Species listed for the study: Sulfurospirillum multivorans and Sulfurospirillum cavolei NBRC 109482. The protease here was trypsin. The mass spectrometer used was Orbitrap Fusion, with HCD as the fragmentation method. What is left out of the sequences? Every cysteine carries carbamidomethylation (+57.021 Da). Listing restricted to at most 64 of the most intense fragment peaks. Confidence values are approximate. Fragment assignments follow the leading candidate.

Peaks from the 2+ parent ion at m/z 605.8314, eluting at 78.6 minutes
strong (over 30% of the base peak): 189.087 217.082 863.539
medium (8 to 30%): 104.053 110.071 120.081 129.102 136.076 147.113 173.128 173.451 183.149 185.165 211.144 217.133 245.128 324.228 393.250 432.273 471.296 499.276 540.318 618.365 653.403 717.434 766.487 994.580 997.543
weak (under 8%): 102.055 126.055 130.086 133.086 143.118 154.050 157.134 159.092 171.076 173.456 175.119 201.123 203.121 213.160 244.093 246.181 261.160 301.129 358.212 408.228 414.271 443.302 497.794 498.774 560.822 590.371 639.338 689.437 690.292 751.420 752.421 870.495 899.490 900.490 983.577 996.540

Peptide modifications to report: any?
None.

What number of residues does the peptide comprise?
Length: 10 residues.

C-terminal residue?
Lysine [K].

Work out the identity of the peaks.
- 147.113: y1
- 246.181: y2
- 393.250: y3
- 540.318: y4
- 653.403: y5
- 766.487: y6
- 863.539: y7
- 432.273: y7^2+
- 994.580: y8
- 497.794: y8^2+
- 217.082: b2
- 129.102: y1-18
- 130.086: y1-17
- 189.087: a2
- 183.149: PL-28 internal
- 211.144: PL internal
- 261.160: LF internal
- 324.228: PLL internal
- 408.228: LFF internal
- 471.296: PLLF internal
- 618.365: PLLFF internal
- 717.434: PLLFFV internal
- 102.055: immonium E
- 104.053: immonium M
- 120.081: immonium F

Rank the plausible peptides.
* SEMPLLFFVK 0.99